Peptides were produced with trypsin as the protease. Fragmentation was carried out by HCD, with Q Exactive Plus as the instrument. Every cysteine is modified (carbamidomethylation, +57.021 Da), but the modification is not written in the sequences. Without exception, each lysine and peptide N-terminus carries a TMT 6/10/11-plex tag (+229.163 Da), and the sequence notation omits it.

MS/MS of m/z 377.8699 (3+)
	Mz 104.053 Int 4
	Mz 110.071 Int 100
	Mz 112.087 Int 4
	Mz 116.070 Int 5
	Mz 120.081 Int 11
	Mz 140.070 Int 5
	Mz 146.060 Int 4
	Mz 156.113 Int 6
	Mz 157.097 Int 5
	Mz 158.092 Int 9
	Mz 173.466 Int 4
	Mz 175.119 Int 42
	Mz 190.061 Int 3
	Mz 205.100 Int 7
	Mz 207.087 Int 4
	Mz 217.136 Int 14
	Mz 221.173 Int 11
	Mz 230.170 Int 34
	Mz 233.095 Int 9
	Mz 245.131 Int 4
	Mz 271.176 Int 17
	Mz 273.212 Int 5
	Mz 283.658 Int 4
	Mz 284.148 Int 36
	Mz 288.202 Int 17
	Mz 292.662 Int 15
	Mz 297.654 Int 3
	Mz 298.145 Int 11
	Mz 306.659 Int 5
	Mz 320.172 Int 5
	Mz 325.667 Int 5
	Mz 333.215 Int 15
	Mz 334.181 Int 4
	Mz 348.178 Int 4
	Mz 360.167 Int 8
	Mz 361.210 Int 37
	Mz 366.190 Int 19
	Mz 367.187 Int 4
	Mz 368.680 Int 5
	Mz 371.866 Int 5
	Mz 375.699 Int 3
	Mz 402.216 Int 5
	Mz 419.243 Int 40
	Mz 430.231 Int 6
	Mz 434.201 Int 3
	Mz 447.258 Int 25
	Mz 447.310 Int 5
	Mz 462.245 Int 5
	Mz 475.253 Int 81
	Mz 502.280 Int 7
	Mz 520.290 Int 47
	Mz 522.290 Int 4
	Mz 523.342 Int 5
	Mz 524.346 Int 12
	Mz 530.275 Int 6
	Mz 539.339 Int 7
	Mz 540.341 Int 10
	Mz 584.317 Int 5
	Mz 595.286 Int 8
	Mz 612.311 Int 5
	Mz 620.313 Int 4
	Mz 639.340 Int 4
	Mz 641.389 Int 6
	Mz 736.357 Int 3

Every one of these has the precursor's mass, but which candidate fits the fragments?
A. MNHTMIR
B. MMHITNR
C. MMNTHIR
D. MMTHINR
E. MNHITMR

A, which is MNHTMIR. Matched b and y ion counts: 8 for A, 2 for B, 3 for C, 2 for D and 6 for E.

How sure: 99%
Peaks accounted for:
175.119: y1
288.202: y2
419.243: y3
520.290: y4
361.210: b1
475.253: b2
612.311: b3
306.659: b3++
158.092: y1-NH3
271.176: y2-NH3
402.216: y3-NH3
502.280: y4-H2O
639.340: y5-H2O
320.172: y5-H2O++
595.286: b3-NH3
297.654: b3-H2O++
298.145: b3-NH3++
348.178: b4-H2O++
333.215: a1
447.258: a2
584.317: a3
371.866: prec-H2O+++
205.100: int. TM-CO
217.136: int. MI-CO
233.095: int. TM
245.131: int. MI
104.053: Imm-M
110.071: Imm-H
112.087: Imm-R-NH3
230.170: intact tag